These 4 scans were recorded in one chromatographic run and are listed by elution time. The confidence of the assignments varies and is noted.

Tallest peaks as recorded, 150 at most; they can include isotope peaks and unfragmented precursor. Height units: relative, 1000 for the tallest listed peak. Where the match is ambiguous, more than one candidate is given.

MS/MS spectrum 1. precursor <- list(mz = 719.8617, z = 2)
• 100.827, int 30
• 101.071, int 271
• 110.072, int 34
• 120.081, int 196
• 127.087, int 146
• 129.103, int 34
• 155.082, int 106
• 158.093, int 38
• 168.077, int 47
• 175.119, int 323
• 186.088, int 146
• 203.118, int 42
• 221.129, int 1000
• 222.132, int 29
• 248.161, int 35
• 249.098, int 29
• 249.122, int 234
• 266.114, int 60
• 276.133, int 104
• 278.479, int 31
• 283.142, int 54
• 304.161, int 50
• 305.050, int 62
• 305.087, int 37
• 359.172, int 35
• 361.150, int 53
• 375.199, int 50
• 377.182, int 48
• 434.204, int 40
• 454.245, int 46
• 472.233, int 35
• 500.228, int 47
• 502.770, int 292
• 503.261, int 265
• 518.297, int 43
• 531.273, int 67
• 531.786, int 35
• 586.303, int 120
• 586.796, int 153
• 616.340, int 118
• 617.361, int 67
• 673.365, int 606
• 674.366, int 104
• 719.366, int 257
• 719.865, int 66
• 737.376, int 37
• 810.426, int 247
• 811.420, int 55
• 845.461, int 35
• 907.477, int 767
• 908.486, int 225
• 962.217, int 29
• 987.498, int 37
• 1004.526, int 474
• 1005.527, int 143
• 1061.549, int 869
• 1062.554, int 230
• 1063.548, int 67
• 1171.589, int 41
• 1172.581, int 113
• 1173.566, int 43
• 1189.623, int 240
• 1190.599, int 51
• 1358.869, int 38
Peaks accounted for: 175.12 is y1, 304.16 is y2, 375.20 is y3, 503.26 is y4, 616.34 is y5, 673.37 is y6, 810.43 is y7, 907.48 is y8, 454.25 is y8^2, 1004.53 is y9, 502.77 is y9^2, 1061.55 is y10, 531.27 is y10^2, 1189.62 is y11, 249.12 is b2, 377.18 is b3, 434.20 is b4, 158.09 is y1-17, 987.50 is y9-17, 1171.59 is y11-18, 1172.58 is y11-17, 586.30 is y11-18^2, 586.80 is y11-17^2, 359.17 is b3-18, 221.13 is a2, 719.37 is precursor^2, 127.09 is internal-GP-28, 155.08 is internal-GP, 186.09 is internal-QG, 276.13 is internal-FQ, 283.14 is internal-QGP, 101.07 is Imm-Q, 110.07 is Imm-H, 120.08 is Imm-F, 222.13 is a2 isotope, 674.37 is y6 isotope, 719.87 is precursor^2 isotope, 908.49 is y8 isotope, 1005.53 is y9 isotope, 1062.55 is y10 isotope, 1063.55 is y10 2nd isotope
Best candidate: TFQGPPHGIQAER at M+1 - 0.99
Matched intensity: 90%

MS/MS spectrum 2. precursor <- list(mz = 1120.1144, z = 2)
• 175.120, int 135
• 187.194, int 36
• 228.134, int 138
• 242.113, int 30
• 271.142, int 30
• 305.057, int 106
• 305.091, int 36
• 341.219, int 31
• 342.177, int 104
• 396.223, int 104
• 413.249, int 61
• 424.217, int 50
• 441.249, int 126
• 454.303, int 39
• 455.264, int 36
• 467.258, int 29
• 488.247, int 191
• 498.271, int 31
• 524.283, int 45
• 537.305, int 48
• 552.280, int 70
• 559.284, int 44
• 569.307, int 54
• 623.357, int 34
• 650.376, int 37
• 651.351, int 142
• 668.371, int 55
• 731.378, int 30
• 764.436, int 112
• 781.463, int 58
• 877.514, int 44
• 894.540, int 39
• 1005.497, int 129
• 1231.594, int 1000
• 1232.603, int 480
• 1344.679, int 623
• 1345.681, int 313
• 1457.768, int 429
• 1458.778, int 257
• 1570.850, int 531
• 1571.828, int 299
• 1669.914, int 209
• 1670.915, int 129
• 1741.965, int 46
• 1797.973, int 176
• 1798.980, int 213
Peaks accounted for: 175.12 is y1, 488.25 is y4, 559.28 is y5, 1005.50 is y9, 1231.59 is y11, 1344.68 is y12, 1457.77 is y13, 1570.85 is y14, 1669.91 is y15, 1797.97 is y17, 228.13 is b3, 342.18 is b4, 441.25 is b5, 498.27 is b6, 569.31 is b7, 668.37 is b8, 781.46 is b9, 894.54 is b10, 424.22 is b5-17, 552.28 is b7-17, 651.35 is b8-17, 764.44 is b9-17, 877.51 is b10-17, 413.25 is a5, 271.14 is internal-NVG, 341.22 is internal-GAVL, 1232.60 is y11 isotope, 1345.68 is y12 isotope, 1458.78 is y13 isotope, 1670.92 is y15 isotope, 1798.98 is y17 isotope
Best candidate: GGLNVGAVLILPEGFELAPTDR at M+1 - 0.99
Matched intensity: 86%

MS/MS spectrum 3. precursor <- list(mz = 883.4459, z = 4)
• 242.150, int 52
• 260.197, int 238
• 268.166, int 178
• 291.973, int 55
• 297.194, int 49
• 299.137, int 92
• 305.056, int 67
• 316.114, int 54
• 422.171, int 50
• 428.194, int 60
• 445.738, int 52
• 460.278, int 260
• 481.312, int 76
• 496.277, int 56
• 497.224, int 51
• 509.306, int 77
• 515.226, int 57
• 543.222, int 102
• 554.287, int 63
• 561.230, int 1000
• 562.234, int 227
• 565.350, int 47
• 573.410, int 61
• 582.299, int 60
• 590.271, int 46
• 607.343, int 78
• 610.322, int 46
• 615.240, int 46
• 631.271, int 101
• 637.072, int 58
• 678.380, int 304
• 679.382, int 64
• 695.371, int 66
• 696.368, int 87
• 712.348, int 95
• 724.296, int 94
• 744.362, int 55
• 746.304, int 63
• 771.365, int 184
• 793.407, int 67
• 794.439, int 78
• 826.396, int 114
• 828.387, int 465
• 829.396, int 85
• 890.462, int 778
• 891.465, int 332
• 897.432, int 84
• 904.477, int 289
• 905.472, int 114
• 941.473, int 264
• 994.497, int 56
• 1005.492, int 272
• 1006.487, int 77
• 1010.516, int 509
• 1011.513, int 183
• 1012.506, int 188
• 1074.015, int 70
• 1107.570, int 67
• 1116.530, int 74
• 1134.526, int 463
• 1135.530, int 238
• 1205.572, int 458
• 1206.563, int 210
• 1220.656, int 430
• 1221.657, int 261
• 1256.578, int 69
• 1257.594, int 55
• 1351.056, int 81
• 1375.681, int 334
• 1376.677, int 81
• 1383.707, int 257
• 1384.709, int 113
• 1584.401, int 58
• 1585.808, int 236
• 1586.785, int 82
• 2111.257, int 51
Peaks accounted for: 260.20 is y2, 460.28 is y4, 607.34 is y5, 678.38 is y6, 904.48 is y8, 1134.53 is y10, 1205.57 is y11, 1375.68 is y13, 1585.81 is y15, 793.41 is y15^2, 794.44 is b9, 1010.52 is b11, 1107.57 is b12, 1220.66 is b13, 1383.71 is b14, 1116.53 is y10-18, 242.15 is internal-GLA, 268.17 is internal-GPL, 299.14 is internal-PGGS, 561.23 is internal-PGGSFD, 562.23 is internal-PGGSFD isotope, 679.38 is y6 isotope, 905.47 is y8 isotope, 1011.51 is b11 isotope, 1135.53 is y10 isotope, 1221.66 is b13 isotope, 1376.68 is y13 isotope, 1384.71 is b14 isotope
Best candidate: VAGGPLGEITDPLYPGGSFDPLGLADDPEAFAELK at M+2 - 0.90
Matched intensity: 56%

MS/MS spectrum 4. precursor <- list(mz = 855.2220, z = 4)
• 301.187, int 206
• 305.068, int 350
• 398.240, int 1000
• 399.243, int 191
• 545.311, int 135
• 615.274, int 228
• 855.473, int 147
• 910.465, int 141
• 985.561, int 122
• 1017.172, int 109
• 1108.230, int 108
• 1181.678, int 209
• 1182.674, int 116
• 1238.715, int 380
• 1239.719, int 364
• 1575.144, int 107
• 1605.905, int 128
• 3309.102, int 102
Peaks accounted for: 301.19 is y3, 398.24 is y4, 545.31 is y5, 1238.72 is y12, 615.27 is b6, 910.47 is b9, 399.24 is y4 isotope, 1239.72 is y12 isotope
Best candidate: NPTTSNPVVSTQNIGQIAQIIGPVLDIVFPPGK at M+3 - 0.45; or NPTTSNPVVSTQN[Deamidated]IGQIAQIIGPVLDIVFPPGK at M+2 - 0.25; or NPTTSNPVVSTQNIGQIAQ[Deamidated]IIGPVLDIVFPPGK at M+2 - 0.05; or NPTTSNPVVSTQNIGQ[Deamidated]IAQIIGPVLDIVFPPGK at M+2 - 0.05

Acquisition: The protease used was trypsin. Setup: Q Exactive HF, HCD.